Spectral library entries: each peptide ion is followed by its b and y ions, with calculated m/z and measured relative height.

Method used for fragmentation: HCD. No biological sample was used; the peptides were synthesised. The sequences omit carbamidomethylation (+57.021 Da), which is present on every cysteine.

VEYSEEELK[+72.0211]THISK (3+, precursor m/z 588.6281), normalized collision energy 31
(147.113 247) y1
(229.118 1000) b2
(234.145 400) y2
(347.229 159) y3
(392.182 20) b3
(449.771 26) y7 2+
(514.293 24) y8 2+
(578.814 17) y9 2+
(585.336 268) y5
(590.274 13) b9 2+
(608.256 5) b5
(640.798 7) b10 2+
(643.335 49) y10 2+
(686.851 155) y11 2+
(737.299 5) b6
(768.383 308) y12 2+
(785.452 260) y6
(809.386 7) b13 2+
(832.904 42) y13 2+
(866.341 7) b7
(898.536 222) y7
(1027.578 151) y8
(1156.621 139) y9
(1280.589 3) b10
(1285.663 36) y10
(1372.695 96) y11

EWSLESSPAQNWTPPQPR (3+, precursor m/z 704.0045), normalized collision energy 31
(175.119 135) y1
(249.145 60) y4 2+
(272.172 175) y2
(297.672 220) y5 2+
(316.129 116) b2
(348.195 22) y6 2+
(403.161 115) b3
(497.283 177) y4
(594.336 1000) y5
(645.288 28) b5
(646.331 31) y11 2+
(689.847 30) y12 2+
(695.383 462) y6
(732.320 8) b6
(733.363 55) y13 2+
(881.463 114) y7
(987.442 2) b9
(995.506 102) y8
(1115.500 29) b10
(1123.564 18) y9
(1194.601 13) y10
(1229.543 5) b11
(1291.654 4) y11
(1415.623 2) b12
(1516.670 3) b13
(1594.761 6) y14

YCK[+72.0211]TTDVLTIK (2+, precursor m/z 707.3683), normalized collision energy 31
(147.113 509) y1
(260.197 288) y2
(361.245 455) y3
(474.329 215) y4
(545.821 103) y9 2+
(573.397 339) y5
(688.424 189) y6
(789.472 467) y7
(841.340 2) b6
(890.519 1000) y8
(940.408 17) b7
(1090.635 843) y9

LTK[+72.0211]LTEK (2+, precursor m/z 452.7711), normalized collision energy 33
(147.113 345) y1
(215.139 188) b2
(276.155 179) y2
(345.705 49) y5 2+
(377.203 684) y3
(396.229 92) y6 2+
(415.255 388) b3
(490.287 542) y4
(690.403 786) y5
(791.451 1000) y6

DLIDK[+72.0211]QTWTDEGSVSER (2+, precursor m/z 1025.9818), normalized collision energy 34
(175.119 223) y1
(229.118 615) b2
(304.162 55) y2
(342.202 111) b3
(391.194 386) y3
(457.229 104) b4
(490.262 95) y4
(577.294 72) y5
(634.315 345) y6
(657.345 133) b5
(763.358 494) y7
(785.404 25) b6
(878.385 356) y8
(886.452 28) b7
(979.433 730) y9
(1165.512 769) y10
(1266.560 1000) y11
(1394.618 374) y12
(1594.734 120) y13
(1709.761 217) y14

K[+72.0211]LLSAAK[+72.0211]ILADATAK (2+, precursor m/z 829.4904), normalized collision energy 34
(147.113 127) y1
(218.150 159) y2
(314.207 1000) b2
(319.198 131) y3
(390.235 300) y4
(427.292 764) b3
(428.761 15) b7 2+
(505.262 248) y5
(514.324 93) b4
(537.314 15) y10 2+
(576.299 391) y6
(585.361 64) b5
(656.398 207) b6
(689.383 526) y7
(802.467 376) y8
(856.514 39) b7
(969.598 20) b8
(1002.583 322) y9
(1073.620 456) y10
(1144.657 387) y11
(1231.689 797) y12
(1344.773 631) y13
(1457.857 85) y14

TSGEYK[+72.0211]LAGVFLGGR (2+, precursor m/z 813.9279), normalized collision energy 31
(175.119 307) y1
(189.087 87) b2
(246.108 37) b3
(289.162 211) y3
(353.206 39) y7 2+
(375.151 154) b4
(402.246 113) y4
(538.214 97) b5
(549.314 169) y5
(613.309 5) b11 2+
(626.856 40) y11 2+
(648.383 95) y6
(705.404 423) y7
(738.330 34) b6
(776.441 1000) y8
(851.415 9) b7
(889.525 749) y9
(922.452 30) b8
(1089.641 421) y10
(1252.705 184) y11
(1438.769 64) y13
(1452.737 6) b14

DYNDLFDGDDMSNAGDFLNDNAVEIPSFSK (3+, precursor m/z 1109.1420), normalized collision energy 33
(147.113 51) y1
(234.145 75) y2
(279.098 81) b2
(381.213 82) y3
(393.140 60) b3
(468.245 59) y4
(508.167 176) b4
(565.298 1000) y5
(621.251 78) b5
(678.382 156) y6
(807.425 140) y7
(906.493 92) y8
(977.530 50) y9
(1091.573 45) y10
(1206.600 37) y11
(1320.643 77) y12

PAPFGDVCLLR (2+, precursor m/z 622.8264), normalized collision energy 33
(169.097 235) b2
(175.119 107) y1
(266.150 13) b3
(288.203 31) y2
(401.287 28) y3
(490.255 36) y8 2+
(538.781 612) y9 2+
(561.318 114) y4
(574.300 50) y10 2+
(660.386 306) y5
(775.413 107) y6
(832.435 1000) y7
(979.503 847) y8
(1076.556 721) y9
(1147.593 117) y10

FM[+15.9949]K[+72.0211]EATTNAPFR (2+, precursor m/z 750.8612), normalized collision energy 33
(175.119 123) y1
(295.111 240) b2
(322.187 21) y2
(419.240 287) y3
(490.277 130) y4
(495.227 169) b3
(603.809 18) y10 2+
(604.320 132) y5
(624.270 53) b4
(677.327 23) y11 2+
(695.307 20) b5
(705.368 230) y6
(806.416 434) y7
(877.453 847) y8
(1006.495 751) y9
(1206.611 1000) y10
(1353.647 7) y11

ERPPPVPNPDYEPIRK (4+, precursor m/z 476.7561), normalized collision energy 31
(147.113 1000) y1
(192.106 23) b3 2+
(240.632 550) b4 2+
(257.179 56) y4 2+
(269.157 8) y6 3+
(286.151 255) b2
(289.158 181) b5 2+
(303.214 11) y2
(383.204 325) b3
(403.232 25) y6 2+
(410.216 79) y10 3+
(460.745 56) y7 2+
(480.257 14) b4
(509.272 296) y8 2+
(513.351 250) y4
(550.280 7) b10 2+
(566.293 5) y9 2+
(577.309 15) b5
(614.820 296) y10 2+
(642.393 18) y5
(664.354 6) y11 2+
(676.378 235) b6
(805.457 144) y6
(1017.536 174) y8

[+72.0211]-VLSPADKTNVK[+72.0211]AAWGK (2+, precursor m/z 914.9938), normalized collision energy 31
(147.113 375) y1
(172.097 163) b1
(204.134 1000) y2
(285.181 294) b2
(372.213 267) b3
(390.214 575) y3
(461.251 432) y4
(532.288 446) y5
(655.330 21) b6
(720.391 28) b13 2+
(729.391 45) y13 2+
(732.404 418) y6
(783.425 17) b7
(813.430 11) b14 2+
(831.472 81) y7
(945.515 162) y8
(1544.807 22) y14